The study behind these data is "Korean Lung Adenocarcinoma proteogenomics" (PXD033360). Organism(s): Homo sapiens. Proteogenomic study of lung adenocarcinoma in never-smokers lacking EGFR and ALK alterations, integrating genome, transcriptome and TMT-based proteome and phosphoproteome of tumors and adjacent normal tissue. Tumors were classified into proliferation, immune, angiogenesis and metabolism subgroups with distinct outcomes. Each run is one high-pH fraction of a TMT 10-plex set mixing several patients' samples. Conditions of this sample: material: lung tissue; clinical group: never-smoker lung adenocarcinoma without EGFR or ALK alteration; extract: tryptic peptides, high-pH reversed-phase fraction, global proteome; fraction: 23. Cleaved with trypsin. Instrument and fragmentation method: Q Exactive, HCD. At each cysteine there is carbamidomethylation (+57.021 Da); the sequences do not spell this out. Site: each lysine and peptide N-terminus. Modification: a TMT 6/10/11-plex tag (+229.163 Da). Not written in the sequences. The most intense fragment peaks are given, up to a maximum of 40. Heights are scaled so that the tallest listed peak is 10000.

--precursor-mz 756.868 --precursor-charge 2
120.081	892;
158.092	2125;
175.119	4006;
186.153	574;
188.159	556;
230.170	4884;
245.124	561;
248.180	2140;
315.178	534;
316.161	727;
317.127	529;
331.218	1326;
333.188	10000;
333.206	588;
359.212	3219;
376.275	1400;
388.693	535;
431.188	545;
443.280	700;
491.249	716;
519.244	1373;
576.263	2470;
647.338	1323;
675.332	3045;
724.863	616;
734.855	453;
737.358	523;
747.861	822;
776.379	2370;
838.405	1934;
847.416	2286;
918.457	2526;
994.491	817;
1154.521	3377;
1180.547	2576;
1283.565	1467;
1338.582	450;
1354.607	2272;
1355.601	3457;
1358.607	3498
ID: ECGVTAAFDASR
Confidence: 0.99
Elemental formula: C60[13C]4H102N17[15N]O22S; Calculated mass: 1511.7241 Da; Bond coverage: 9 of 11; Protein: Numb-like protein (NUMBL, Q9Y6R0); Protein's organism: Homo sapiens; Neutral mass: 1511.721 Da
Matched peaks:
m/z 120.081: Imm-F
m/z 158.092: y1-NH3
m/z 175.119: y1
m/z 230.170: whole tag
m/z 245.124: y2-NH3
m/z 315.178: y3-H2O
m/z 316.161: y3-NH3
m/z 317.127: int(CGV)
m/z 331.218: a1
m/z 333.188: y3
m/z 359.212: b1
m/z 431.188: y4-NH3
m/z 491.249: a2
m/z 519.244: b2
m/z 576.263: b3
m/z 647.338: a4
m/z 675.332: b4
m/z 737.358: y7
m/z 747.861: precursor-H2O 2+
m/z 776.379: b5
m/z 838.405: y8
m/z 847.416: b6
m/z 918.457: b7
m/z 994.491: y10
m/z 1154.521: y11
m/z 1180.547: b9